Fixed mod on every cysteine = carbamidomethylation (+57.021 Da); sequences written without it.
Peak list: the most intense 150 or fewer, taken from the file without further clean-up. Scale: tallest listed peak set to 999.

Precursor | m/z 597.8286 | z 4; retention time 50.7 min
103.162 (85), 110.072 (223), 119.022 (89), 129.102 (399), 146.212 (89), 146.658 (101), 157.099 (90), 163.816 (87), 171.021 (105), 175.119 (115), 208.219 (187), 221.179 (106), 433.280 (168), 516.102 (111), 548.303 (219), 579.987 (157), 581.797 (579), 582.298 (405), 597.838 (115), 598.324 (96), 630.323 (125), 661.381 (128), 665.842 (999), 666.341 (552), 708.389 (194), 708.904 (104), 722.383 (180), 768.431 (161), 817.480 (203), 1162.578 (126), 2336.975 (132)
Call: (ac)-RLEAELAAHEPAIQGVLDTGKK
Probability: 0.35
Other possibilities: -
Labelled peaks:
* 433.28 = y4
* 548.30 = y5
* 661.38 = y6
* 817.48 = y8
* 1162.58 = b10
* 581.80 = b10++
* 630.32 = b11++
* 665.84 = b12++
* 722.38 = b13++
* 129.10 = y1-H2O
* 157.10 = int GV
* 110.07 = immonium H
* 582.30 = b10++ iso1
* 666.34 = b12++ iso1

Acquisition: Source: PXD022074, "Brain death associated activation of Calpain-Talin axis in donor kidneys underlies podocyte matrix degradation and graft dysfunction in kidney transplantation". Sample organism: Homo sapiens. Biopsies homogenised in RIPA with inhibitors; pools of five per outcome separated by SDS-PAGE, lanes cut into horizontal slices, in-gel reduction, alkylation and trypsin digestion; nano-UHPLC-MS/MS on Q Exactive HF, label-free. Recorded for this sample: run type: fraction series; material: kidney cortex biopsy, pooled; fraction: gel slice 04. Digestion: trypsin. Data acquired on Q Exactive HF.